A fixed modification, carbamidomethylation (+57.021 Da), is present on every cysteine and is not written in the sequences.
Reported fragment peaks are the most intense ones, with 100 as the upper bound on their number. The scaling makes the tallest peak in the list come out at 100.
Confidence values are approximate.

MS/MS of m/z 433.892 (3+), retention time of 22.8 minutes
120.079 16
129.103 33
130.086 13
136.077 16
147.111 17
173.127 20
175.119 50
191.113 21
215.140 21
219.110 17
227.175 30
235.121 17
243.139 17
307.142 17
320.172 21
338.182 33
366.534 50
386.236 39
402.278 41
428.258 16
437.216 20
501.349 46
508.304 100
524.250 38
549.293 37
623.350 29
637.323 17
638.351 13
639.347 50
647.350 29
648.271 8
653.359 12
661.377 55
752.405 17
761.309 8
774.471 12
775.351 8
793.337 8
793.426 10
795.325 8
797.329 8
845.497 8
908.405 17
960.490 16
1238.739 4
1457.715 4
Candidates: unidentified
Observed mass: 1298.654 Da

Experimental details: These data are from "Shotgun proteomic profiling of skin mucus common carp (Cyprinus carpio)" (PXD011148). Source organism: Cyprinus carpio. Proteins were digested with trypsin. Tandem mass spectra were obtained on TripleTOF 5600.